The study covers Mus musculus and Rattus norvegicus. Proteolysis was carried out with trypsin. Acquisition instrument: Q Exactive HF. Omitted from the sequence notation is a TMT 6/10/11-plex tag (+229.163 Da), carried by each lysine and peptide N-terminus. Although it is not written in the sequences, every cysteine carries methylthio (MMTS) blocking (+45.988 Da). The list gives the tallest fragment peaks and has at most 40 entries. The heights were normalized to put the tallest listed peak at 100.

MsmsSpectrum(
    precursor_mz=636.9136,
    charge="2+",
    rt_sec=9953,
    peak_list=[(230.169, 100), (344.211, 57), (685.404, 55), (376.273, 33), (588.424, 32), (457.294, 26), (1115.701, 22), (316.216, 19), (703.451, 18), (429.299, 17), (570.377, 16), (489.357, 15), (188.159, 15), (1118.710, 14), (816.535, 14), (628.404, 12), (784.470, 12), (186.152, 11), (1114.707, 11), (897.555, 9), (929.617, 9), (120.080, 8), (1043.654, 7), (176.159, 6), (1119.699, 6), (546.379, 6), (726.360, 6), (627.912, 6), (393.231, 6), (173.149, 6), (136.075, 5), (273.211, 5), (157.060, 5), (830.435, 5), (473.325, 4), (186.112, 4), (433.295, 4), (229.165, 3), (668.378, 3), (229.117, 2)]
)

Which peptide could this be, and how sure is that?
{"NLLDVIK": "99%"}

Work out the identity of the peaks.
  376.273 y1
  489.357 y2
  588.424 y3
  703.451 y4
  816.535 y5
  929.617 y6
  344.211 b1
  457.294 b2
  570.377 b3
  685.404 b4
  784.470 b5
  897.555 b6
  668.378 b4-NH3
  316.216 a1
  429.299 a2
  627.912 precursor-H2O(2+)
  628.404 precursor-NH3(2+)
  229.117 LD internal
  230.169 whole tag

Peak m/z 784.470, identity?
The peak at m/z 784.470 is the ion b5, which here means the first 5 residues (NLLDV), charge 1+.

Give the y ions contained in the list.
y1, y2, y3, y4, y5 and y6.

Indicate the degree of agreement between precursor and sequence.
The deviation from the calculated m/z of 636.9182 is -7.2 ppm.